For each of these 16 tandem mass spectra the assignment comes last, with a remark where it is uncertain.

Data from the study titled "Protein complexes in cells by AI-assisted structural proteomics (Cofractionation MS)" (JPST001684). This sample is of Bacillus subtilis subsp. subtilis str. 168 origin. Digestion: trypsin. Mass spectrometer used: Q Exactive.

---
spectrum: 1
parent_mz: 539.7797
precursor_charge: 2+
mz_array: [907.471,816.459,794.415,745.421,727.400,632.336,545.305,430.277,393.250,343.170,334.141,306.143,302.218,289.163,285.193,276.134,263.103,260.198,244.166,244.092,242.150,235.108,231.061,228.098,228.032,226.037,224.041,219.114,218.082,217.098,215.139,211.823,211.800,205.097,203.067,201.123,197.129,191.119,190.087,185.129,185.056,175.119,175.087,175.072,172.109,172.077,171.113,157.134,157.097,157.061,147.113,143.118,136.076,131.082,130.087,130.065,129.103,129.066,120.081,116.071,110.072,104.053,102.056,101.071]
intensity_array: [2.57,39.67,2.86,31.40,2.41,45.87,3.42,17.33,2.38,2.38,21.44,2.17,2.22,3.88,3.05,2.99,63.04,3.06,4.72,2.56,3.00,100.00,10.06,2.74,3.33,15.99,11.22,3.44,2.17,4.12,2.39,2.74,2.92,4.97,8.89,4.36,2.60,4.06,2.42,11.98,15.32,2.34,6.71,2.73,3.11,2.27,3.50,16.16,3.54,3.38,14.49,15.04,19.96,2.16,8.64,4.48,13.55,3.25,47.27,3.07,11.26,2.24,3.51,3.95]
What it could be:
  DFALSDQIR(+14.02) 85%
  none of these 15%
Chemical formula: C47H75N13O16 | Source protein: Cysteine--tRNA ligase (cysS, Q06752) | Location: 435-443
Ions assigned: 101.071: immonium Q, 120.081: immonium F, 157.134: int(AL-28), 172.109: y1-17, 175.072: int(SD-28), 185.056: int(SD-18), 185.129: int(AL), 191.119: int(FA-28), 201.123: int(LS), 203.067: int(SD), 219.114: int(FA), 235.108: a2, 242.150: int(QI), 244.092: int(DQ), 263.103: b2, 285.193: y2-17, 302.218: y2, 306.143: a3, 334.141: b3, 430.277: y3, 545.305: y4, 632.336: y5, 745.421: y6, 816.459: y7

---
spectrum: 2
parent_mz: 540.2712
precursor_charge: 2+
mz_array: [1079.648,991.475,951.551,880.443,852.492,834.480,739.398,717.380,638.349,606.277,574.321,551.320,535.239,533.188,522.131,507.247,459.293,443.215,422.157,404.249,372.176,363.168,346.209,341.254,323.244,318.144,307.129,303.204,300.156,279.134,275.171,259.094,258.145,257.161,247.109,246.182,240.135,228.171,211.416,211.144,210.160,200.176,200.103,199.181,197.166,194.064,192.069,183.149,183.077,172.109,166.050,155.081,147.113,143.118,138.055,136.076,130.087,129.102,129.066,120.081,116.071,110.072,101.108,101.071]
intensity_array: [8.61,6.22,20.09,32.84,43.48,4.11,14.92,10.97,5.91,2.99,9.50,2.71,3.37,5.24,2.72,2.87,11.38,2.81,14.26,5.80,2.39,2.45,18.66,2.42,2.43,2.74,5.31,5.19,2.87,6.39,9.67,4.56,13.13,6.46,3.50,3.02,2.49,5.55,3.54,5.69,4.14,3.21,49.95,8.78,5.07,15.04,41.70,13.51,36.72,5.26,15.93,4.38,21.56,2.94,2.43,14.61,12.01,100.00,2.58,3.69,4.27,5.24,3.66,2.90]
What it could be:
  AQYE(+14.02)DIAQK 90%
Chemical formula: C47H74N12O17 | Source protein: Keratin, type II cytoskeletal 1 (KRT1, P04264) | Location: 356-364
Ions assigned: 101.071: immonium Q, 101.108: immonium K, 129.102: y1-18, 130.087: y1-17, 136.076: immonium Y, 147.113: y1, 172.109: a2, 183.077: b2-17, 200.103: b2, 257.161: y2-18, 258.145: y2-17, 275.171: y2, 300.156: int(DIA), 346.209: y3, 363.168: b3, 372.176: int(E(+14.02)DI), 422.157: int(YE(+14.02)D), 443.215: int(E(+14.02)DIA), 459.293: y4, 535.239: int(YE(+14.02)DI), 574.321: y5, 717.380: y6, 880.443: y7, 991.475: y8-17

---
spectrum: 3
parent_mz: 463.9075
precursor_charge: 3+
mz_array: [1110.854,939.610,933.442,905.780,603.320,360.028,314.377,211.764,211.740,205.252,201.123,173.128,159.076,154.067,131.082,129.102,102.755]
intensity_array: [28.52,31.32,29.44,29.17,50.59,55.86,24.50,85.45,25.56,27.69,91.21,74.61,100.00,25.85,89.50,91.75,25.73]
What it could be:
  KKEGFPDMPNPK as its M+2 isotope 30%
  none of these 70%
Ions assigned: 129.102: b2(2+), 933.442: b8

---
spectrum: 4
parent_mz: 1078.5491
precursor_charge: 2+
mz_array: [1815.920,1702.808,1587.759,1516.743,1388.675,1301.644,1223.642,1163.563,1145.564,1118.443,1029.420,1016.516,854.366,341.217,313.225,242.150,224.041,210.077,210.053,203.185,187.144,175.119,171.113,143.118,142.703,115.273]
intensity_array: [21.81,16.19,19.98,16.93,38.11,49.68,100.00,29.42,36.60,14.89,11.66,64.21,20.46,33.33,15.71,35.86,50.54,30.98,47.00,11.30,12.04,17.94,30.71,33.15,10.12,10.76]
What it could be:
  AVAVLDAQSGVEPQTETVWR 99%
Chemical formula: C94H150N26O32 | Source protein: Elongation factor G (fusA, P80868) | Location: 102-121
Ions assigned: 143.118: a2, 171.113: b2, 175.119: y1, 242.150: b3, 313.225: a4, 341.217: b4, 1016.516: y8, 1145.564: y9, 1301.644: y11, 1388.675: y12, 1516.743: y13, 1587.759: y14, 1702.808: y15, 1815.920: y16

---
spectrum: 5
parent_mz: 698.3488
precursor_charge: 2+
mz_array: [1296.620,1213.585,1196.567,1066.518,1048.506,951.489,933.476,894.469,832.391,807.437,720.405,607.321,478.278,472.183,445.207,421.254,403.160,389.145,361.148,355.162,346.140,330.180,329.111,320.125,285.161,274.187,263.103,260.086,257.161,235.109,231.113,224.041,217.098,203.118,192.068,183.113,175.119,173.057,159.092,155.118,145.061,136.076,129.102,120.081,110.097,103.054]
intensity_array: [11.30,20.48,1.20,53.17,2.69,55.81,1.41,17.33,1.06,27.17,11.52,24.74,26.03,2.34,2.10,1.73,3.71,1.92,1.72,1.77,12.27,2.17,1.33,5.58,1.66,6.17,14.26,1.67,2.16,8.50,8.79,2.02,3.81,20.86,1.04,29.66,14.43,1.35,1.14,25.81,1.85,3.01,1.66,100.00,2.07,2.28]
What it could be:
  VMVDGSSIEGFVR 75%
  none of these 25%
Ions assigned: 120.081: immonium F, 145.061: int(GS), 173.057: int(DG), 175.119: y1, 231.113: b2, 257.161: y2-17, 260.086: int(DGS), 274.187: y2, 421.254: y3, 445.207: b4, 478.278: y4, 607.321: y5, 720.405: y6, 807.437: y7, 894.469: y8, 933.476: y9-18, 951.489: y9, 1048.506: y10-18, 1066.518: y10, 1296.620: y12

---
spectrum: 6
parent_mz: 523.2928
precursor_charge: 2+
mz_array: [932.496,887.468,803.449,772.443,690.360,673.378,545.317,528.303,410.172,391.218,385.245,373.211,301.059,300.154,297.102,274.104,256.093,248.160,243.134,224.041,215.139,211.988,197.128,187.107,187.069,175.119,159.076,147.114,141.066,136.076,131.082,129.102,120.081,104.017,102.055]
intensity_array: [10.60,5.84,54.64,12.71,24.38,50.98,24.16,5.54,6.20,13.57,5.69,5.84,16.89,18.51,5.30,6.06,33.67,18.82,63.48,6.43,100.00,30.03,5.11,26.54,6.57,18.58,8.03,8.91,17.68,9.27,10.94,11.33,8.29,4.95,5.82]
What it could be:
  IELGEIE(+14.02)TK 90%
Chemical formula: C46H80N10O17 | Source protein: Surfactin synthase subunit 2 (srfAB, Q04747) | Location: 868-876
Ions assigned: 102.055: immonium E, 129.102: y1-18, 147.114: y1, 159.076: int(GE-28), 187.069: int(GE), 215.139: a2, 243.134: b2, 248.160: y2, 300.154: int(ELG), 373.211: y3-18, 391.218: y3, 690.360: y6, 803.449: y7, 932.496: y8

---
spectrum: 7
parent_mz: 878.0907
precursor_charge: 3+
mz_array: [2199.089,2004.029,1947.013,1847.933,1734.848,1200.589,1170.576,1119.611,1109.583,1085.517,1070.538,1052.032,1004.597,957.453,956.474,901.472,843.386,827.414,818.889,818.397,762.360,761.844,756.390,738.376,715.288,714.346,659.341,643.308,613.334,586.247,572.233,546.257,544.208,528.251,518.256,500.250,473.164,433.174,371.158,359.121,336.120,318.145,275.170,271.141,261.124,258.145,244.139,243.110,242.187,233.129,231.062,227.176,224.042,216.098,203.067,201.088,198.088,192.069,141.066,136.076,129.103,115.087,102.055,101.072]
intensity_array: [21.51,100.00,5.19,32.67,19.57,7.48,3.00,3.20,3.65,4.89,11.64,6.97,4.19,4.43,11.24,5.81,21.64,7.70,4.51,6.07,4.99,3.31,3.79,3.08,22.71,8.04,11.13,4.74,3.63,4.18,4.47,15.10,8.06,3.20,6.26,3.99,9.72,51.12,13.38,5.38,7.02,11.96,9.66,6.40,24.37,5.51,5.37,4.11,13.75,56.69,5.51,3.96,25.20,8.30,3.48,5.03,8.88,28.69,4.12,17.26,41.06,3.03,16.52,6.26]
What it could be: no peptide assigned

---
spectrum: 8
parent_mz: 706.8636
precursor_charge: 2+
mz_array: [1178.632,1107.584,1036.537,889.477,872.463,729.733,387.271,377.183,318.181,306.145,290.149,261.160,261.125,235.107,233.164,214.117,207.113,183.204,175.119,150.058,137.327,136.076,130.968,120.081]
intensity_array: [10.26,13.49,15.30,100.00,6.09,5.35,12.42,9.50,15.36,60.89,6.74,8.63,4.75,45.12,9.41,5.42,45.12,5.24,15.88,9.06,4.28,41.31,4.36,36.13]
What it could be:
  AYAAFPE(+14.02)FDLVR 55%
  AYAAFPEFD(+14.02)LVR 30%
  none of these 15%
The site of the modification is ambiguous.
Source protein: Putative phosphatase YkrA (ykrA, Q45494) | Location: 157-168
Ions assigned (first sequence): 120.081: immonium F, 136.076: immonium Y, 175.119: y1, 207.113: a2, 235.107: b2, 290.149: int(AAF), 306.145: b3, 377.183: b4, 387.271: y3, 889.477: y7, 1036.537: y8, 1107.584: y9

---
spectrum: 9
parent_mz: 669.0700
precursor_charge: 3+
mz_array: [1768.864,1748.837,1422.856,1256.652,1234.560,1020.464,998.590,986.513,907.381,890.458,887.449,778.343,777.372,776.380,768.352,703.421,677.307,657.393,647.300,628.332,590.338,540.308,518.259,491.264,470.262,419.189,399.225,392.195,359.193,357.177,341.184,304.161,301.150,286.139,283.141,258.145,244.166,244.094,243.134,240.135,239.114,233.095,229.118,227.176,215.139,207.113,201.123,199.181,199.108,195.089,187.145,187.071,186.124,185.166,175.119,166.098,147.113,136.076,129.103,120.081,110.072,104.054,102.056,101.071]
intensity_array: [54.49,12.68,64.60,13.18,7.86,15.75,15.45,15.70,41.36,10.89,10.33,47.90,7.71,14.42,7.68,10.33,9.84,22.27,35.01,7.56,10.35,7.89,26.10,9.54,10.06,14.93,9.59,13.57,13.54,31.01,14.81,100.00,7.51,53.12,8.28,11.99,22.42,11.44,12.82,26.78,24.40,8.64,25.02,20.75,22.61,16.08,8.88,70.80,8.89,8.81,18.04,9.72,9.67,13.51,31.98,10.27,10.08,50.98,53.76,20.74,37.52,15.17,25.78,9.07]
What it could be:
  ILGDLAPTLLDLLGVEKPK 90%
Chemical formula: C93H161N21O27 | Source protein: 2,3-bisphosphoglycerate-independent phosphoglycerate mutase (gpmI, P39773) | Location: 483-501
Ions assigned: 102.056: immonium E, 129.103: y1-18, 147.113: y1, 199.181: a2, 227.176: b2, 244.166: y2, 399.225: b4, 657.393: y6, 703.421: y13-17(2+), 998.590: y9, 1422.856: y13

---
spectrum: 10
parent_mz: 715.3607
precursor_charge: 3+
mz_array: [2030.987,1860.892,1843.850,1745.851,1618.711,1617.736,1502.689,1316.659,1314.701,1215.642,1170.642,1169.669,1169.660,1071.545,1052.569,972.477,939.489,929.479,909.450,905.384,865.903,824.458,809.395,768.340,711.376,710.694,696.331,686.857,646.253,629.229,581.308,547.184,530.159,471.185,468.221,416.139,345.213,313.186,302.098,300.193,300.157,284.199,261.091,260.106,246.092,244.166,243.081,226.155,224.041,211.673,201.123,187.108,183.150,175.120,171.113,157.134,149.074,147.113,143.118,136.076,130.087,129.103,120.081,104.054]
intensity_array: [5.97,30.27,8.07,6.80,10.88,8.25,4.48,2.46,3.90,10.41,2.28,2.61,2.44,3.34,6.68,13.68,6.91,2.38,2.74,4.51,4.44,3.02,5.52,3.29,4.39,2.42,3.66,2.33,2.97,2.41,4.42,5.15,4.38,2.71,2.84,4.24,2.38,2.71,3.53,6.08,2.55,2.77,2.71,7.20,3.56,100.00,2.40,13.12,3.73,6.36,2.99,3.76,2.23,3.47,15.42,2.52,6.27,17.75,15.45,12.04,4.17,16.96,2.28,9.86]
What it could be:
  LGIN(+0.98)GENMVYLDLSHKDPK 90%
  LGINGEN(+0.98)MVYLDLSHKDPK 5%
The site of the modification is ambiguous.
Chemical formula: C94H150N24O31S | Source protein: Succinate dehydrogenase flavoprotein subunit (sdhA, P08065) | Location: 301-319
Ions assigned (first sequence): 104.054: immonium M, 129.103: y1-18, 130.087: y1-17, 136.076: immonium Y, 143.118: a2, 147.113: y1, 171.113: b2, 201.123: int(LS), 226.155: y2-18, 244.166: y2, 246.092: int(NM), 284.199: b3, 302.098: int(N(+0.98)GE), 416.139: int(N(+0.98)GEN), 468.221: int(SHKD), 711.376: y6, 824.458: y7, 939.489: y8, 1052.569: y9, 1215.642: y10, 1314.701: y11, 1745.851: y15, 1843.850: y16-17, 1860.892: y16, 2030.987: y18

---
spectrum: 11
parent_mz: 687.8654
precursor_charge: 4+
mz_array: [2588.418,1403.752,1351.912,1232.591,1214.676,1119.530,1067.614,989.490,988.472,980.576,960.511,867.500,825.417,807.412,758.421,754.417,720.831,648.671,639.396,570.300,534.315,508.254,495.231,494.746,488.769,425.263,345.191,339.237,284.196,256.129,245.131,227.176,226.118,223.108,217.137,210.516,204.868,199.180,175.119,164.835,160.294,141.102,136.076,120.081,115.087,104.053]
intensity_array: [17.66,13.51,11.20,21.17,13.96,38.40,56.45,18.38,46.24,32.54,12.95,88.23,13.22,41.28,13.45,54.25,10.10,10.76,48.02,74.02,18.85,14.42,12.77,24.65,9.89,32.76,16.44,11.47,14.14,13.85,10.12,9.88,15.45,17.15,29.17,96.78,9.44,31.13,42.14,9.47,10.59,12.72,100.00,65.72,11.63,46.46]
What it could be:
  TSRPQPASYMLIGMFSLIDTLLHR as its M+1 isotope 99%
Chemical formula: C123H199N33O34S2 | Source protein: Uncharacterized protein YuxH (yuxH, P14203) | Location: 312-335
Ions assigned: 104.053: immonium M, 120.081: immonium F, 136.076: immonium Y, 175.119: y1, 199.180: int(LI-28), 217.137: int(ML-28), 226.118: int(PQ), 227.176: int(LI), 245.131: int(ML), 256.129: int(PAS), 284.196: int(LIG), 345.191: b3, 425.263: y3, 494.746: b9(2+), 534.315: y9(2+), 570.300: b5, 639.396: y5, 754.417: y6, 758.421: y13(2+), 807.412: b8-18, 825.417: b8, 867.500: y7, 980.576: y8, 988.472: b9, 1067.614: y9, 1119.530: b10, 1214.676: y10, 1232.591: b11

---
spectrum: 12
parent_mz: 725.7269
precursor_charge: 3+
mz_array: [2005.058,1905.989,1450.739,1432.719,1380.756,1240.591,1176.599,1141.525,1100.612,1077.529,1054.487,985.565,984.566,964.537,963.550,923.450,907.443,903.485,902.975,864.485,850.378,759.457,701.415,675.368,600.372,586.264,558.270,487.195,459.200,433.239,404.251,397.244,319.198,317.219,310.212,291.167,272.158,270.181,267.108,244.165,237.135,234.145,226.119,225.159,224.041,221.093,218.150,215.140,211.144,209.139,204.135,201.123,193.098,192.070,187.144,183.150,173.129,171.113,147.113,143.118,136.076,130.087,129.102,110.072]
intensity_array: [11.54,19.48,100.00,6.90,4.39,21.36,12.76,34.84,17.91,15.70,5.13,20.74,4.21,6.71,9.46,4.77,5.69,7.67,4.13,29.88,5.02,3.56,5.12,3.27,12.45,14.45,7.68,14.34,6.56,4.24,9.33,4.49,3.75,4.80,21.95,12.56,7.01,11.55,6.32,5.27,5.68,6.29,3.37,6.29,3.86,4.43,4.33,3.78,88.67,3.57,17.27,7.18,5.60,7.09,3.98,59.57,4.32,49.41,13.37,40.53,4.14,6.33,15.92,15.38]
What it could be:
  VAVTGQTHGPELPQ(+0.98)SIELIGK 85%
  none of these 15%
Chemical formula: C96H159N25O32 | Source protein: Glutamate--tRNA ligase (gltX, P22250) | Location: 453-473
Ions assigned: 110.072: immonium H, 129.102: y1-18, 130.087: y1-17, 143.118: a2, 147.113: y1, 171.113: b2, 204.135: y2, 270.181: b3, 272.158: int(AVT), 317.219: y3, 759.457: y7, 902.975: y17(2+), 903.485: y17(2+) isotope, 985.565: y9, 1077.529: b11, 1905.989: y18, 2005.058: y19

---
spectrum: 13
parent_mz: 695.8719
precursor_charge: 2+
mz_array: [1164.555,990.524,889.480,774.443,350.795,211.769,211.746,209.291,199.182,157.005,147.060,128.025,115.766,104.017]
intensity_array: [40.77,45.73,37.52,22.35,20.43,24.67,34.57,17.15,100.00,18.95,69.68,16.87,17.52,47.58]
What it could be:
  IIC[+71.0371]TN[+0.9840]GTISQLR 90%
Ions assigned: 199.182: a2, 774.443: y7, 889.480: y8, 990.524: y9, 1164.555: y10

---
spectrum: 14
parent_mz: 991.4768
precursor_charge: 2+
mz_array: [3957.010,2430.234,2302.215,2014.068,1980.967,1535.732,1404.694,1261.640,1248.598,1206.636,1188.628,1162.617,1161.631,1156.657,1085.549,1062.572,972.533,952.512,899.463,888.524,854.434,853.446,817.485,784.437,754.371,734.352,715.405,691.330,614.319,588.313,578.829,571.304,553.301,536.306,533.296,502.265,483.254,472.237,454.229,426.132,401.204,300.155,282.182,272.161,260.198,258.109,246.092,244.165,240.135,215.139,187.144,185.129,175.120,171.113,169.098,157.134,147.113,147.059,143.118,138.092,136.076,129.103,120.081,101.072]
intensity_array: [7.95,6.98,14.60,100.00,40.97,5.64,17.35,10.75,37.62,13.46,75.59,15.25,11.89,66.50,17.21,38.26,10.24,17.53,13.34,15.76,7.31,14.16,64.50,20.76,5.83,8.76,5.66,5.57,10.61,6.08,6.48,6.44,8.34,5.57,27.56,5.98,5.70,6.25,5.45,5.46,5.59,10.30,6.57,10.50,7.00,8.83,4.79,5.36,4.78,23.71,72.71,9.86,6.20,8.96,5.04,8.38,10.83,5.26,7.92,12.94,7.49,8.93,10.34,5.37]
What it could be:
  GLEFMGVYWDPALN(+0.98)NVR 45%
  GLEFMGVYWDPALNN(+0.98)VR 20%
  none of these 35%
The site of the modification is ambiguous.
Ions assigned (first sequence): 120.081: immonium F, 136.076: immonium Y, 143.118: a2, 171.113: b2, 175.120: y1, 272.161: a3, 300.155: b3, 734.352: b7, 784.437: y7, 899.463: y8, 1085.549: y9, 1248.598: y10, 1404.694: y12, 1535.732: y13

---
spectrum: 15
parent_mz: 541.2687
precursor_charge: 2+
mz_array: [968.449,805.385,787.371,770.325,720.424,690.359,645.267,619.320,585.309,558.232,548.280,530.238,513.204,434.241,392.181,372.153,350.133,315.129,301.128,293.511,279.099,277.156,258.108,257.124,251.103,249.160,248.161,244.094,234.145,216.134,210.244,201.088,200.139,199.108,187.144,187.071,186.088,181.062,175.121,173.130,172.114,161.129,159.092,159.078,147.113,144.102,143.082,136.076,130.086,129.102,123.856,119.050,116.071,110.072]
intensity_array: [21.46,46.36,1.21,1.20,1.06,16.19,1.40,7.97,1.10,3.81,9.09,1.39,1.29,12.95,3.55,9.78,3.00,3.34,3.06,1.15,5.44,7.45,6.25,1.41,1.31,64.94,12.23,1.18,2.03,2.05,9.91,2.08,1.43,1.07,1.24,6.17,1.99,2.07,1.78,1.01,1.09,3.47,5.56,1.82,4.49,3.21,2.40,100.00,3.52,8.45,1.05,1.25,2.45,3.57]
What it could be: no reliable match

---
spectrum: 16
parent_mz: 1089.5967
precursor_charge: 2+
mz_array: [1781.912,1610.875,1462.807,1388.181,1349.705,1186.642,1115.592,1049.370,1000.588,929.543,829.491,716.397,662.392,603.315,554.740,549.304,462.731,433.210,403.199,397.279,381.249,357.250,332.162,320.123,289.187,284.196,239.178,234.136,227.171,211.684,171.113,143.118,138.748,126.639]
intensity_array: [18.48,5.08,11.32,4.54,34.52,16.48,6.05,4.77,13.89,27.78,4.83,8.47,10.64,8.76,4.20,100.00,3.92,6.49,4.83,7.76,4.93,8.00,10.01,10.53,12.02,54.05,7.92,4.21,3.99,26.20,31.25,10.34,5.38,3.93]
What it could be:
  AVILN(+0.98)GFLYADAPAVIPYAAK 95%
Chemical formula: C105H160N22O28 | Source protein: N-acetylmuramoyl-L-alanine amidase LytC (lytC, Q02114) | Location: 152-172
Ions assigned: 143.118: a2, 171.113: b2, 284.196: b3, 289.187: y3, 320.123: int(N(+0.98)GF), 332.162: int(PYA), 381.249: int(PAVI), 397.279: b4, 403.199: int(PYAA), 433.210: int(LN(+0.98)GF), 549.304: y5, 662.392: y6, 716.397: b7, 829.491: b8, 929.543: y9, 1000.588: y10, 1115.592: y11, 1186.642: y12, 1349.705: y13, 1462.807: y14, 1781.912: y17